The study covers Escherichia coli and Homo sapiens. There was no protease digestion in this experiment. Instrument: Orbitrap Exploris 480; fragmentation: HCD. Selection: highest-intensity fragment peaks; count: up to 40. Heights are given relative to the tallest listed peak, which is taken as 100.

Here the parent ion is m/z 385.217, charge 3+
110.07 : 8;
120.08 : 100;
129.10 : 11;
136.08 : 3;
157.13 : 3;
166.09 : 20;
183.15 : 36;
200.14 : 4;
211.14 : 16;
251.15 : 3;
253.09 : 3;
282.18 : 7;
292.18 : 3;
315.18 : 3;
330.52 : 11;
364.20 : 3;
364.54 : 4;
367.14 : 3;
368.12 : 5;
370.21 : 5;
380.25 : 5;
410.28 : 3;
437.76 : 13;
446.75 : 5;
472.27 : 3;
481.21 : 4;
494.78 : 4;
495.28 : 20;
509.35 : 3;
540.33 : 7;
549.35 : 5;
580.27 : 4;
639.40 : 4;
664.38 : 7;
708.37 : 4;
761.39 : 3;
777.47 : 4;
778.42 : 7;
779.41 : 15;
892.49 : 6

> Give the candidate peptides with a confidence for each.
PLAKVIHDNF
Confidence: 0.99

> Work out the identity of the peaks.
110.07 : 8 imm. H;
120.08 : 100 imm. F;
129.10 : 11 ?;
136.08 : 3 ?;
157.13 : 3 ?;
166.09 : 20 y1;
183.15 : 36 a2;
200.14 : 4 internal AK;
211.14 : 16 b2;
251.15 : 3 internal IH;
253.09 : 3 internal HD;
282.18 : 7 b3;
292.18 : 3 ?;
315.18 : 3 ?;
330.52 : 11 ?;
364.20 : 3 ?;
364.54 : 4 ?;
367.14 : 3 internal HDN;
368.12 : 5 ?;
370.21 : 5 ?;
380.25 : 5 b7^2+;
410.28 : 3 b4;
437.76 : 13 b8^2+;
446.75 : 5 ?;
472.27 : 3 ?;
481.21 : 4 ?;
494.78 : 4 b9^2+;
495.28 : 20 ?;
509.35 : 3 b5;
540.33 : 7 ?;
549.35 : 5 ?;
580.27 : 4 ?;
639.40 : 4 ?;
664.38 : 7 ?;
708.37 : 4 ?;
761.39 : 3 ?;
777.47 : 4 ?;
778.42 : 7 ?;
779.41 : 15 ?;
892.49 : 6 ?

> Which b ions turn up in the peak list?
b2, b3, b4, b5, b7, b8 and b9.

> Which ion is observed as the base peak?
m/z 120.08 corresponds to imm. F, i.e. the immonium ion of phenylalanine.